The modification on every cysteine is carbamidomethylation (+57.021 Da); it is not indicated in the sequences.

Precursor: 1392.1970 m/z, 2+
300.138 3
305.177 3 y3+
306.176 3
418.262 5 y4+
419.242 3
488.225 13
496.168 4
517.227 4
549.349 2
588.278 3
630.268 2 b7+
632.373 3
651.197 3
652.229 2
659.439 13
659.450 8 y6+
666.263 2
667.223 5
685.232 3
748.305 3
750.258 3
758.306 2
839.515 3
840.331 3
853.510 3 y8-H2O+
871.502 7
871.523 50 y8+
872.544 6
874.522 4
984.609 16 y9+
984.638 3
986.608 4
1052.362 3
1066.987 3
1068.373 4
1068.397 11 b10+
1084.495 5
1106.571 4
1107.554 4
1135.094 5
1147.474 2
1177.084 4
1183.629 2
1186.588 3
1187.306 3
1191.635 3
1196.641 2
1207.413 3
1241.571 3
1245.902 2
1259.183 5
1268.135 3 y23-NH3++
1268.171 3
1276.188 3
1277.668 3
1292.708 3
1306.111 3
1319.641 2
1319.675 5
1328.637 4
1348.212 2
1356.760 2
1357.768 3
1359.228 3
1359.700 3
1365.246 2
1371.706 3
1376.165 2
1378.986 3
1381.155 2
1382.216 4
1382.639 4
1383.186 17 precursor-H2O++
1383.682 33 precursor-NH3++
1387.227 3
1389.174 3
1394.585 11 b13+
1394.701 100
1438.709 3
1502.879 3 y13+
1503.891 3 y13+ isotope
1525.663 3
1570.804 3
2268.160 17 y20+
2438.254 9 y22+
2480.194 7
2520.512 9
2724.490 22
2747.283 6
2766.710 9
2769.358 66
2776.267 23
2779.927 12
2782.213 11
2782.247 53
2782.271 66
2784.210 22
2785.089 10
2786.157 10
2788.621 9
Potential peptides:
  CANGIGGYCDNVLEYLLPDKLLGTK, probable, 90%
Modified residues: only the fixed ones; Precursor mass error: +4.5 ppm; Intensity explained: 22%; Bond coverage: 11 of 24; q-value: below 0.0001; Species: Chryseobacterium nematophagum; Neutral mass: 2782.379 Da

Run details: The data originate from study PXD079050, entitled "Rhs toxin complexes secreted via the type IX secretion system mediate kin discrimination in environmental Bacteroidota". The sample analysed here came from Chryseobacterium nematophagum. The proteins had been digested by trypsin. What were the spectra measured on? timsTOF HT.